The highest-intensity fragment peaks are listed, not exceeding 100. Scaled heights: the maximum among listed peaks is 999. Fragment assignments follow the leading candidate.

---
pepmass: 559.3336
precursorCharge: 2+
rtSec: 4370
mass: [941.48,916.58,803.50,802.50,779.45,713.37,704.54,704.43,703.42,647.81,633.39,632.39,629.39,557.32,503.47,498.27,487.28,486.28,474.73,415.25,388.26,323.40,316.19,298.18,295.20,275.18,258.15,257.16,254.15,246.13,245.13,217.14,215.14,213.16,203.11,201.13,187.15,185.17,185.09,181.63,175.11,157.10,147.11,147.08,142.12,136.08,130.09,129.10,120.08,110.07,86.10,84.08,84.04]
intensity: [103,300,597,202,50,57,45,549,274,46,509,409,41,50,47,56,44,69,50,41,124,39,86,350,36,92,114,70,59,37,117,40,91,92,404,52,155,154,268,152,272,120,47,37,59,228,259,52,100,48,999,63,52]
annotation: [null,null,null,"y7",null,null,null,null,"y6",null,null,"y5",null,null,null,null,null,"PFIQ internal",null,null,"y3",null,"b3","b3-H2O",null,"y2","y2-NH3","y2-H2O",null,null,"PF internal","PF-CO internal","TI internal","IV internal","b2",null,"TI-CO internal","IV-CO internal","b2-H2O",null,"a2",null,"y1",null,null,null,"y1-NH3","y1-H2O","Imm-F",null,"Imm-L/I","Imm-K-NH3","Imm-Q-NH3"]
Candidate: TTIVAPFIQK
Est. probability: 0.99
Alternatives: n/a
Modifications: none
Elemental formula: C53H88N12O14
Monoisotopic mass: 1116.6543 Da
Precursor error: -1.5 ppm
Explained intensity: 59%
Cleavages seen: 7 of 9
Precursor neutral mass: 1116.653 Da

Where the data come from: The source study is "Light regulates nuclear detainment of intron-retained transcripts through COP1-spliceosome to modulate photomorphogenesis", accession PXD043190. The biological source of the sample is Arabidopsis thaliana. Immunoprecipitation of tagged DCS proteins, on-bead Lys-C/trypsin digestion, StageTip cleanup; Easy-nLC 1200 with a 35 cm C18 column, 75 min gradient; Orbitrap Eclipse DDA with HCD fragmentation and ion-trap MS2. Sample details: genotype: DCS3 overexpression (HA tag); treatment: immunoprecipitation bait DCS3 (HA tag). Digestion of the proteins employed trypsin. Fragmentation: HCD.